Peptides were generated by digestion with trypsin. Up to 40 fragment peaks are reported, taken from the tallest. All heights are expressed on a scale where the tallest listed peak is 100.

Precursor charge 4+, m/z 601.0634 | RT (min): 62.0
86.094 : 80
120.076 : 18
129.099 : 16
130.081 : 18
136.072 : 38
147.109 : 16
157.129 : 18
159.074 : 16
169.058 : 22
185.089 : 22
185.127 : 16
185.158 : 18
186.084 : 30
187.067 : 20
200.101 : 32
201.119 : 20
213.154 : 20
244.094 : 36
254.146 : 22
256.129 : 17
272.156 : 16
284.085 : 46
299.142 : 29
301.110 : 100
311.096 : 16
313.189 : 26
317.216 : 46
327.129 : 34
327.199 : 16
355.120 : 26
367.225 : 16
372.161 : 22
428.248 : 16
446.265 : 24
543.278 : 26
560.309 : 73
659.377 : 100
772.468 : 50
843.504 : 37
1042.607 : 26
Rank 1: ANDAAGDGTTTATVLAQAIVNEGLK - high
PTMs: none | Elemental formula: C100H169N29O39 | Bond coverage: 11 of 24 | Observed mass: 2400.224 Da
What each peak is: 86.094 imm(L/I), 130.081 y(1)-17, 147.109 y(1), 159.074 int. GT, 169.058 b(2)-17, 185.127 int. LA, 186.084 b(2), 200.101 int. AQ, 244.094 int. NE, 284.085 b(3)-17, 301.110 b(3), 313.189 int. LAQ, 317.216 y(3), 355.120 b(4)-17, 372.161 b(4), 428.248 y(4)-18, 446.265 y(4), 543.278 y(5)-17, 560.309 y(5), 659.377 y(6), 772.468 y(7), 843.504 y(8), 1042.607 y(10)